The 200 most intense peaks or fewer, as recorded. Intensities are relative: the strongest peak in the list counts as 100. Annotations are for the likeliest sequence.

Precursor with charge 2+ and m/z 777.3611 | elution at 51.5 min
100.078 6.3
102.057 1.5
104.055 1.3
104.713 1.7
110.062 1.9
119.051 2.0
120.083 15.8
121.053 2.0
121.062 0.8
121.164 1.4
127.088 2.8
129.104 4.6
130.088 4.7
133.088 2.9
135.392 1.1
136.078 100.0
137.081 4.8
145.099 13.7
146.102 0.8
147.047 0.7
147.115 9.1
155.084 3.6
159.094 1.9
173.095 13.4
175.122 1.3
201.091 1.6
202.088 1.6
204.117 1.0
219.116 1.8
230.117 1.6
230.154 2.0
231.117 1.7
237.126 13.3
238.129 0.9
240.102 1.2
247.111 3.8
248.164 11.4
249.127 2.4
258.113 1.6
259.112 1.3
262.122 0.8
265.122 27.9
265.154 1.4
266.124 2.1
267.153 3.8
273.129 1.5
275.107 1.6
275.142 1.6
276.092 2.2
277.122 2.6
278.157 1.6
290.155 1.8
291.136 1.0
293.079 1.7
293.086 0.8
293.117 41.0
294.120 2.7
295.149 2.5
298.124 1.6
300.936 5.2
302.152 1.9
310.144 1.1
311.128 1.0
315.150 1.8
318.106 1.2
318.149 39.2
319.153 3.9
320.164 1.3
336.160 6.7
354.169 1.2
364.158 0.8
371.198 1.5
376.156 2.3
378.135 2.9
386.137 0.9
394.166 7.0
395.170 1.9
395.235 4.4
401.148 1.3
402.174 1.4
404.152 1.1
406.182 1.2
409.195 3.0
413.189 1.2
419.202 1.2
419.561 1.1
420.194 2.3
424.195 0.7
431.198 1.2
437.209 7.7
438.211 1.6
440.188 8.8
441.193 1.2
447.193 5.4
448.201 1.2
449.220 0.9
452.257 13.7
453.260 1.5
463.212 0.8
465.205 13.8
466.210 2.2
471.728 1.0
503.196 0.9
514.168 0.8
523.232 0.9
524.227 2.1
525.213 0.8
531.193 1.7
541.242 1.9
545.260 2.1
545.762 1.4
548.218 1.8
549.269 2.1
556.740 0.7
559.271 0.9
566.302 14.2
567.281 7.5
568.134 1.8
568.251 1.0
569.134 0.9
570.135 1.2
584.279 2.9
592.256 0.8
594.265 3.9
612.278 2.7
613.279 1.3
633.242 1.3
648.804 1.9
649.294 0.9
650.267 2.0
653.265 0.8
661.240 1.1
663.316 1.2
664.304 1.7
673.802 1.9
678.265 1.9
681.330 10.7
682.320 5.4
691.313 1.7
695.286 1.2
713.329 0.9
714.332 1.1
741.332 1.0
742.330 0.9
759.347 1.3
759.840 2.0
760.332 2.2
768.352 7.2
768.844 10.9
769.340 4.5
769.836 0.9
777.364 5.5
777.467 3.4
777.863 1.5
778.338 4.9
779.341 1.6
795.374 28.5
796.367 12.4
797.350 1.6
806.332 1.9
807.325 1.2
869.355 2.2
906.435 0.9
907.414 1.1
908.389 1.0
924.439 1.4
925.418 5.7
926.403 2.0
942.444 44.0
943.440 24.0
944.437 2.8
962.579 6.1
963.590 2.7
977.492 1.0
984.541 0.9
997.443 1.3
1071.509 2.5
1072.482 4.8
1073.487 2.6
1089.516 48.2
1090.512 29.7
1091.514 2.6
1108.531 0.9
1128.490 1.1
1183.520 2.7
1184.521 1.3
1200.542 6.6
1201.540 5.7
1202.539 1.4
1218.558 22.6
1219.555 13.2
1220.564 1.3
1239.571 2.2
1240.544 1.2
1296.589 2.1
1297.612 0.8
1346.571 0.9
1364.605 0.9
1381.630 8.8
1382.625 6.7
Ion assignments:
y1	147.115
y2	248.164
y3	395.235
y4	452.257
y5	566.302
y6	681.330
y7	795.374
y8	942.444
y8^2+	471.728
y9	1089.516
y9^2+	545.260
y10	1218.558
y11	1381.630
y11^2+	691.313
b2	173.095
b3	336.160
b4	465.205
b5	612.278
b6	759.347
y1-18	129.104
y1-17	130.088
y2-18	230.154
y5-17	549.269
y6-18	663.316
y6-17	664.304
y8-18	924.439
y8-17	925.418
y8-17^2+	463.212
y9-18	1071.509
y9-17	1072.482
y10-18	1200.542
y11-17	1364.605
b2-18	155.084
b3-18	318.149
b4-18	447.193
b5-18	594.265
b6-18	741.332
a2	145.099
a4	437.209
a5	584.279
prec-18^2+	768.352
prec-17^2+	768.844
prec^2+	777.364
int(FT-18)	231.117
int(TY-28)	237.126
int(TY-18)	247.111
int(FT)	249.127
int(EF-18)	259.112
int(FN)	262.122
int(TY)	265.122
int(FF-28)	267.153
int(YE-18)	275.107
int(EF)	277.122
int(YE)	293.117
int(FF)	295.149
int(TYE-18)	376.156
int(TYE)	394.166
int(NDNG)	401.148
int(EFF-18)	406.182
int(FFN)	409.195
int(NGFT)	420.194
int(EFF)	424.195
int(YEF)	440.188
immonium E	102.057
immonium F	120.083
immonium Y	136.078
immonium Y M+1	137.081
a2 M+1	146.102
int(TY-28) M+1	238.129
int(TY) M+1	266.124
int(YE) M+1	294.120
b3-18 M+1	319.153
int(TYE) M+1	395.170
a4 M+1	438.211
int(YEF) M+1	441.193
b4-18 M+1	448.201
y4 M+1	453.260
b4 M+1	466.210
y9^2+ M+1	545.762
b5 M+1	613.279
b6-18 M+1	742.330
prec-17^2+ M+1	769.340
prec-17^2+ M+2	769.836
prec^2+ M+1	777.863
y8 M+1	943.440
y8 M+2	944.437
y9-17 M+1	1073.487
y9 M+1	1090.512
y9 M+2	1091.514
y10-18 M+1	1201.540
y10-18 M+2	1202.539
y10 M+1	1219.555
y10 M+2	1220.564
y11 M+1	1382.625
Top candidate: ATYEFFNDNGFTK
Match probability: 0.99
Molecular formula: C72H96N16O23
Theoretical neutral mass: 1552.6834 Da
Explained intensity: 80%
Precursor neutral mass: 1552.708 Da

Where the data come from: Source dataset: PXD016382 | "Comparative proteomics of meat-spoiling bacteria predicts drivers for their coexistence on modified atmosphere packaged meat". The sample: material: bacterial cells; medium: meat simulation medium; time: exponential growth phase. enzyme=trypsin. Mass spectrometer: Q Exactive HF-X. Fragmentation method: HCD.